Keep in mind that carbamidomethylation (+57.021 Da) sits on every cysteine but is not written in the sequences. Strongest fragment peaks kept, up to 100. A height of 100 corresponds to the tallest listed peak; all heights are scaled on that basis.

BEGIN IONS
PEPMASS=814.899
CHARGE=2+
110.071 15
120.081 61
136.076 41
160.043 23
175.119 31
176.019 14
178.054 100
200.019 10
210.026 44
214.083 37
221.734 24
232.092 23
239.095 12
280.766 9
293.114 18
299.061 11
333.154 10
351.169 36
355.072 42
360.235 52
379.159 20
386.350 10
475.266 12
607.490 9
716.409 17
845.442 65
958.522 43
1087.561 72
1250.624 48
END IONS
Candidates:
1) SSGFYELEQLDGKR (prob. 99%)
PTMs: none | Calculated mass: 1627.7842 Da | Intensity explained: 59% | Bond coverage: 9 of 13 | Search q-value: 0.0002 | Residues the ladder does not order: S1-G3, Q9-L10, G12-K13
Fragment annotation:
  120.081 Imm-F
  136.076 Imm-Y
  175.119 y1
  214.083 b3-H2O
  232.092 b3
  293.114 int. YE
  360.235 y3
  379.159 b4
  475.266 y4
  716.409 y6
  845.442 y7
  958.522 y8
  1087.561 y9
  1250.624 y10

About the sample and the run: Digestion protease: trypsin. Note that the instrument was Orbitrap Fusion. These are deconvoluted peaks, so an ion of higher charge, the precursor included, can appear at its 1+ m/z.